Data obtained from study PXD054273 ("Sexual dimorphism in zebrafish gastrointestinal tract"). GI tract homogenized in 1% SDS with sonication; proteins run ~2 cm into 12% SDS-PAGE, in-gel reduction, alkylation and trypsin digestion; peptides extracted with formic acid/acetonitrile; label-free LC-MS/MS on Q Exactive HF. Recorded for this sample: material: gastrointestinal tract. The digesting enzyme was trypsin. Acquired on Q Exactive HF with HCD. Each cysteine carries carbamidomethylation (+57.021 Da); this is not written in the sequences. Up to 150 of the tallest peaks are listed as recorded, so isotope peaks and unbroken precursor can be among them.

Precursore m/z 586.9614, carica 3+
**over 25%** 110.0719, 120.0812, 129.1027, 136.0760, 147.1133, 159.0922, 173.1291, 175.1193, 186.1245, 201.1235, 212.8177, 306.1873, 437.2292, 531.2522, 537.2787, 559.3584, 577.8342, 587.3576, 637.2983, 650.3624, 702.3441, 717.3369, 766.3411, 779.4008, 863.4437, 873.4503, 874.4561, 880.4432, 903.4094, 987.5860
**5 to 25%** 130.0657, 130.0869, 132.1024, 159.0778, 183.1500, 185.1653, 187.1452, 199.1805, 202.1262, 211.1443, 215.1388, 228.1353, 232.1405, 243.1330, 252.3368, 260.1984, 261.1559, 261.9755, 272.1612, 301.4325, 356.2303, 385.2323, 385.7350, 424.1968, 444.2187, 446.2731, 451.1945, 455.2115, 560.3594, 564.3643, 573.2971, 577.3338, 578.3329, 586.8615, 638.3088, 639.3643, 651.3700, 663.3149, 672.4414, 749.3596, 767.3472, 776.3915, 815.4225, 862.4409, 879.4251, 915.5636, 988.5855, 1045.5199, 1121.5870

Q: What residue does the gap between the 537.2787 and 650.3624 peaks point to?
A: The spacing comes out at 113.0837. That corresponds to leucine or isoleucine (L/I), residue mass 113.0841.

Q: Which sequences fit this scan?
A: HTGQLLETIESVM[Oxidation]ER (prob. 99%)

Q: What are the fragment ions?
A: y6 766.3411; b5 537.2787; y6-CH4SO 702.3441; H immonium 110.0719; y5 637.2983; b6 650.3624; b7 779.4008; y1 175.1193; b8-H2O 862.4409; b4 424.1968; y7 879.4251; y5-CH4SO 573.2971; y3 451.1945; y6 M+1 767.3472; y7-CH4SO 815.4225; b6 M+1 651.3700; y9-CH4SO 1045.5199

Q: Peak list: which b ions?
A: b4, b5, b6 and b7.

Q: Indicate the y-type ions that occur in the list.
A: y1, y3, y5, y6 and y7.

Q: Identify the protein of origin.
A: ATP-dependent Clp protease proteolytic subunit (clpp, Q502B9), residues 183 to 197.

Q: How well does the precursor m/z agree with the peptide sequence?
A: The theoretical value, m/z 586.9612, yields a relative error of +0.3 ppm.